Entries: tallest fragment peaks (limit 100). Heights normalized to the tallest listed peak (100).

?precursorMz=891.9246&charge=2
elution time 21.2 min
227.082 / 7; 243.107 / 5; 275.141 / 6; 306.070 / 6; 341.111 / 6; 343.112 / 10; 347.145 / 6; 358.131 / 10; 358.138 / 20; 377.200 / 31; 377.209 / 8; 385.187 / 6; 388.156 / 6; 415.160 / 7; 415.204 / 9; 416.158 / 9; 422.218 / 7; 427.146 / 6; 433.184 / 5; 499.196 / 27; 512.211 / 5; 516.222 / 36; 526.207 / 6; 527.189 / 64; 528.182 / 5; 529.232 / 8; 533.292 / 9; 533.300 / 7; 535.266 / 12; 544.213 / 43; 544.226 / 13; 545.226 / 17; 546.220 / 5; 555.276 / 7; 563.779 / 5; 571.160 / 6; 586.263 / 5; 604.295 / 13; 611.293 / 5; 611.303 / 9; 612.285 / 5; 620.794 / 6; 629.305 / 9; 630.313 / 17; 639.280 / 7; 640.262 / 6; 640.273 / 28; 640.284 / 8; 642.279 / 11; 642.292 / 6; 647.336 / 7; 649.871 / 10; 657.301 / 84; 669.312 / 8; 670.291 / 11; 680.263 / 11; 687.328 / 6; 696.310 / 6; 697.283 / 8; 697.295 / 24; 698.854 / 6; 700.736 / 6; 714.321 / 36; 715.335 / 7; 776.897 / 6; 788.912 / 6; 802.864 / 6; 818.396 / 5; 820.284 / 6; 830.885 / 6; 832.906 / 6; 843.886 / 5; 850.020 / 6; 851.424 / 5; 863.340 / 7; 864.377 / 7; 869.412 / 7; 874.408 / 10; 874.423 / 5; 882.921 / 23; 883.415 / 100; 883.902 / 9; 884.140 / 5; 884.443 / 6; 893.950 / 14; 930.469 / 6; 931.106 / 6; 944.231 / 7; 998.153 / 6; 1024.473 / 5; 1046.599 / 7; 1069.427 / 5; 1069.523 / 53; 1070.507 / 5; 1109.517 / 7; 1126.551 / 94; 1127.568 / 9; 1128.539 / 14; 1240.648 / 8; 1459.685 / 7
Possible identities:
1. QNDWIGPPNNNGVTKE (0.99)
PTMs: none | Elemental formula: C76H115N23O27 | Theoretical neutral mass: 1781.8333 Da | Precursor error: +0.8 ppm | Share of listed intensity explained: 57% | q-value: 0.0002 | Order taken from the database: Q1-N2, P7-N10, G12-V13, T14-K15
Annotated peaks:
b2	243.107
b3-NH3	341.111
b3	358.138
y3	377.200
int. NDW	416.158
a4	516.222
b4-H2O	526.207
b4-NH3	527.189
y5	533.292
y10++	535.266
b4	544.213
y11++	563.779
a5	629.305
y6-NH3	630.313
b5-H2O	639.280
b5-NH3	640.273
y6	647.336
b5	657.301
b6-H2O	696.310
b6-NH3	697.295
b6	714.321
b15++	818.396
precursor-H2O++	882.921
precursor-NH3++	883.415
y10	1069.523
y11-NH3	1109.517
y11	1126.551

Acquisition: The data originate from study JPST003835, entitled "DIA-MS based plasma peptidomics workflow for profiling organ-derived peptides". This one is from Mus musculus. Experimental condition: material: pancreas; extract: endogenous peptide extract. Digestion protocol: none (no protease). Mass spectrometer used: timsTOF HT.